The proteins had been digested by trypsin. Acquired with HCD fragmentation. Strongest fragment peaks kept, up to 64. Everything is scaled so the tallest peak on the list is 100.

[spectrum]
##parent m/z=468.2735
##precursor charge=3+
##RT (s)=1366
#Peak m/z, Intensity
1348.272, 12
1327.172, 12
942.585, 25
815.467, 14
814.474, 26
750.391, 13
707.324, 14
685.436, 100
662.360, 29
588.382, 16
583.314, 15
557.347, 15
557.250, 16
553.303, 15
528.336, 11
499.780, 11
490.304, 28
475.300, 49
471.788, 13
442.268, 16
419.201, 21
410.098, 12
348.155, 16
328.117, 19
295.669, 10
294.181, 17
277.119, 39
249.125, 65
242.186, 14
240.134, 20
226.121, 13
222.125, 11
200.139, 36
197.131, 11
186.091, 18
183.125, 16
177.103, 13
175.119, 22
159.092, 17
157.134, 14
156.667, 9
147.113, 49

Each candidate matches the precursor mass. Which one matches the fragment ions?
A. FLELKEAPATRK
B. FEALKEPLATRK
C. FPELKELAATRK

B
In terms of matched b and y ions, the counts are 2 for A, 10 for B and 2 for C.

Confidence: 99%
Peak labels: 147.113 y1, 242.186 int(LK), 249.125 a2, 277.119 b2, 348.155 b3, 442.268 int(EALK), 471.788 y8++, 475.300 y4, 528.336 y9++, 588.382 y5, 685.436 y6, 814.474 y7, 942.585 y8